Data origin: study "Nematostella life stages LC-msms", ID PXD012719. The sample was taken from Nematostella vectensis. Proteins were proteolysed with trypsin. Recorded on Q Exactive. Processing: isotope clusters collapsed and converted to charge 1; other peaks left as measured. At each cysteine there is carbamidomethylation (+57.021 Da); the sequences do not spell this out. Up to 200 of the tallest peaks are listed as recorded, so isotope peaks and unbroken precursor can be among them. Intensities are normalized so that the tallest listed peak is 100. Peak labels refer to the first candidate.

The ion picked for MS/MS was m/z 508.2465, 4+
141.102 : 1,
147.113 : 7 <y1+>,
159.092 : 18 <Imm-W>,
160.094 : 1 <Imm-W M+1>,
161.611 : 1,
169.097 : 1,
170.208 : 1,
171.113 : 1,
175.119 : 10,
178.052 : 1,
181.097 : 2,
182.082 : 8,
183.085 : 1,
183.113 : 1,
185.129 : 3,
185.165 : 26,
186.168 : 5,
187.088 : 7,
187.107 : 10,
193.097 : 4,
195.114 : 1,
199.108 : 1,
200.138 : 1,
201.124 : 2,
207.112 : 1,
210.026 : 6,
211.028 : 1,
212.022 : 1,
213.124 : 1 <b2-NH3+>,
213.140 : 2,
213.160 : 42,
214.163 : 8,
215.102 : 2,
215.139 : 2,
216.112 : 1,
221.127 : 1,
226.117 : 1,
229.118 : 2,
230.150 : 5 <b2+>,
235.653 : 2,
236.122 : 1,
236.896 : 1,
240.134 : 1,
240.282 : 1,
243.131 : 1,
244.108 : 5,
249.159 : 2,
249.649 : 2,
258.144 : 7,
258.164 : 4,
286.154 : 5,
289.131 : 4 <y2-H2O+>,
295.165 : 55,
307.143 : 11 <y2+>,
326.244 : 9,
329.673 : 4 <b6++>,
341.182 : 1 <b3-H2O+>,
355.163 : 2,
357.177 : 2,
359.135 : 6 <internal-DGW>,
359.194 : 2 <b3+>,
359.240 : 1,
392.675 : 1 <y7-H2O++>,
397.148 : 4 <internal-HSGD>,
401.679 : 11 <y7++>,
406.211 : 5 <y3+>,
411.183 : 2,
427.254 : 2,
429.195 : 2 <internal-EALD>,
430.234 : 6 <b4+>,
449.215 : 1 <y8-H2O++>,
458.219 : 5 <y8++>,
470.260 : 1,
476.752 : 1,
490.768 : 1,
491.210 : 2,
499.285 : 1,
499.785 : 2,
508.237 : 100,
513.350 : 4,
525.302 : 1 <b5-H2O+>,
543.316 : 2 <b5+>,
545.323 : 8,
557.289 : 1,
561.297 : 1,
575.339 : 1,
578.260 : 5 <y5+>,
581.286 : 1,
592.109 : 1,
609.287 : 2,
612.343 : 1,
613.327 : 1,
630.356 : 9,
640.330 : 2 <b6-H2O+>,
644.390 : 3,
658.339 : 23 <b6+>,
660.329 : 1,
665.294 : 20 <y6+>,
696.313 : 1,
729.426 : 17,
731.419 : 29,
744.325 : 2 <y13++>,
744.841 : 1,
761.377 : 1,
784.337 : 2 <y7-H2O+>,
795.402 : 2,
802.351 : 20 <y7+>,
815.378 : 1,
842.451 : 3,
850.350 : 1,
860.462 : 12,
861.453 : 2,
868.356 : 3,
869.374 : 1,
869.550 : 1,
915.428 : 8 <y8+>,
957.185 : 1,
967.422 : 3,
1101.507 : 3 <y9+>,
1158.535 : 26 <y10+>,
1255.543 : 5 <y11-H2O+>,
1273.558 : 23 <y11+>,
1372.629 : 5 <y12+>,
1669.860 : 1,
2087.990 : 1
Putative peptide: TKEALDVDGWLHSGDVCK, probability 0.99
PTMs: only the fixed ones | Molecular formula: C87H136N24O30S | Monoisotopic mass: 2028.9575 Da | Backbone bonds with an ion: 15 of 17 | Species: Nematostella vectensis | Residues the ladder does not order: T1-K2, G14-D15